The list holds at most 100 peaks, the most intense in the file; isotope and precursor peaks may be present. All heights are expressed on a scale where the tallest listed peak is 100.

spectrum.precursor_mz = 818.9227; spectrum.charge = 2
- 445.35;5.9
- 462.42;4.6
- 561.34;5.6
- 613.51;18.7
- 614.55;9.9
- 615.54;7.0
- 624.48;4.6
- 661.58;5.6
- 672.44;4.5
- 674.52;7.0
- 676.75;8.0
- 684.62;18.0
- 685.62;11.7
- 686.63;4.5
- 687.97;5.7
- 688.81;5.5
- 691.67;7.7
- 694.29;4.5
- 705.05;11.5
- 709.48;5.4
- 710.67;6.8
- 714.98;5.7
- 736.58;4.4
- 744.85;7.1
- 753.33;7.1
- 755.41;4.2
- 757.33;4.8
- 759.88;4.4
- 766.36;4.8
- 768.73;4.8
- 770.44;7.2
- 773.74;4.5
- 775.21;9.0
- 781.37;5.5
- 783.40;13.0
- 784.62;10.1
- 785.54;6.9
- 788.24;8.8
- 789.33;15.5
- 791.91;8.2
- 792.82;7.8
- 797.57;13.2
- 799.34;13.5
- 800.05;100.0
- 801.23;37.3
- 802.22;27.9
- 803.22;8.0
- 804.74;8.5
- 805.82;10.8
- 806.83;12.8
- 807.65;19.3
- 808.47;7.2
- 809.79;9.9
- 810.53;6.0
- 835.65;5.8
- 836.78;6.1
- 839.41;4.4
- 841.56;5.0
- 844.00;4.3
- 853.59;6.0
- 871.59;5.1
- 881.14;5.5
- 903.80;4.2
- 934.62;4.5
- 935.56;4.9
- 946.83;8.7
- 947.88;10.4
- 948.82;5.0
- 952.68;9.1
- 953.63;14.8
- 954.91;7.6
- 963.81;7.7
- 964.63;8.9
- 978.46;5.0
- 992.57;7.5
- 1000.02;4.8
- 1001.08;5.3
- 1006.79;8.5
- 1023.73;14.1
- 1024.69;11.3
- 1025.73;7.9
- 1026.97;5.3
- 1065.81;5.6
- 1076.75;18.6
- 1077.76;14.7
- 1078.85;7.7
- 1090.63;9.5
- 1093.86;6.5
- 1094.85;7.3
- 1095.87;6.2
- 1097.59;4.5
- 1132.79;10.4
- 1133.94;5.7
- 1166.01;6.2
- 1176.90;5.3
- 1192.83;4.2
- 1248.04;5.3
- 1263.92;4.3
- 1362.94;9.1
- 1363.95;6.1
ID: DFQAVLQDFQAVQK, probability 90%
Modifications: none
Bond coverage: 1 of 13
Neutral mass: 1635.831 Da
Explained peaks: y9 (1076.75); b5 (561.34); precursor-H2O(2+) (809.79); y9 iso1 (1077.76)

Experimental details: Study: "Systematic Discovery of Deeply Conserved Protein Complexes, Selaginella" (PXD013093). Biological source: Selaginella moellendorffii. The sample: run type: fraction series; material: green tissue; extract: native protein extract, size exclusion chromatography; fraction: SEC fraction 06. enzyme=trypsin. The data come from Orbitrap Fusion Lumos. Expect fragment mass errors of up to 0.5 m/z.